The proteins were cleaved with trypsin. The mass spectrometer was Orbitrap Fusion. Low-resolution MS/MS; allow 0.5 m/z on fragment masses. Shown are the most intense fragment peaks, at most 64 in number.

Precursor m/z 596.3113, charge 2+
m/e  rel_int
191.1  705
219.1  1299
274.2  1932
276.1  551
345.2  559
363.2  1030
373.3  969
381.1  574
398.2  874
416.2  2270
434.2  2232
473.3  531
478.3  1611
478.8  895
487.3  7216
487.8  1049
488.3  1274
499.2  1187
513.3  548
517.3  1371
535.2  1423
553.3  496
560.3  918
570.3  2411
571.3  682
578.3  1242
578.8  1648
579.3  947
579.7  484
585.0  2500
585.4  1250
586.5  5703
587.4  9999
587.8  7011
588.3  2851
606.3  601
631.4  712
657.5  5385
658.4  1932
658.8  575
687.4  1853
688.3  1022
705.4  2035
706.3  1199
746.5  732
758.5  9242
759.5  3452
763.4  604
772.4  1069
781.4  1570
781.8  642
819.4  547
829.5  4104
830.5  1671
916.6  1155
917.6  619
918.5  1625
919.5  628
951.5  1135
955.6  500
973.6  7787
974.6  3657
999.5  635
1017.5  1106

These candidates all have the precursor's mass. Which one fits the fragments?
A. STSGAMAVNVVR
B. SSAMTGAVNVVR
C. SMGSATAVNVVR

Selected: C, SMGSATAVNVVR. In terms of matched b and y ions, the counts are 13 for A, 13 for B and 19 for C.

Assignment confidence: high, 99%
Marked peaks: a2 191.1 | b2 219.1 | y2 274.2 | b3 276.1 | b4-H2O 345.2 | b4 363.2 | y3 373.3 | b5-H2O 416.2 | b5 434.2 | y4 487.3 | b6-H2O 517.3 | b6 535.2 | a7 578.3 | y5 586.5 | parent-H2O^2 587.4 | b7 606.3 | y6 657.5 | y6 13C 658.4 | b8-H2O 687.4 | b8-H2O 13C 688.3 | b8 705.4 | b8 13C 706.3 | y7 758.5 | y7 13C 759.5 | b9 819.4 | y8 829.5 | y8 13C 830.5 | y9 916.6 | y9 13C 917.6 | b10 918.5 | b10 13C 919.5 | y10-H2O 955.6 | y10 973.6 | y10 13C 974.6 | b11-H2O 999.5 | b11 1017.5